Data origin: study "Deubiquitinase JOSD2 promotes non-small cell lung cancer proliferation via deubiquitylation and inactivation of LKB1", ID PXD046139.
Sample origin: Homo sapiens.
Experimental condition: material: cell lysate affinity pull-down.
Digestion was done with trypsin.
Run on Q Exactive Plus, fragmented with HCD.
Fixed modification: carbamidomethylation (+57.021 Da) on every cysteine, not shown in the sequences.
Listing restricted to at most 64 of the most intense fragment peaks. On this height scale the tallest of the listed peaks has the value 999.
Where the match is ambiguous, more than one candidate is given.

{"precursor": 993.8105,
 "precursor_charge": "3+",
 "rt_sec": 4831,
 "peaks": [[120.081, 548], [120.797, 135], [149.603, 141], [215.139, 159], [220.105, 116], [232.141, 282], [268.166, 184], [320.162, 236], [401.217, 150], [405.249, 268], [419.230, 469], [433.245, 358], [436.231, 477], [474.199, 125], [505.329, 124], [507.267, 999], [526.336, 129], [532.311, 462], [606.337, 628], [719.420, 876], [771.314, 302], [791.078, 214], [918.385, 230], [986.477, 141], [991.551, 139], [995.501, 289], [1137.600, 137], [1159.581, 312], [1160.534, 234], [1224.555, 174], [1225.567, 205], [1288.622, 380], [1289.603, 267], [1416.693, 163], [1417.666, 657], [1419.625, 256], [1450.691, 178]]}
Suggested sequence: ITAFVPNDGCLNFIEEN(-nh3)DEVLVAGFGR, probability 0.35; alternatively none of these, probability 0.65
Measured neutral mass: 2978.410 Da
Matched peaks:
m/z 120.081: imm. F
m/z 215.139: b2
m/z 232.141: y2
m/z 268.166: b3-H2O
m/z 320.162: int TAF
m/z 405.249: a4
m/z 419.230: int TAFV
m/z 433.245: b4
m/z 436.231: y4
m/z 507.267: y5
m/z 532.311: b5
m/z 606.337: y6
m/z 719.420: y7
m/z 1159.581: y11
m/z 1224.555: y22++
m/z 1288.622: y12
m/z 1417.666: y13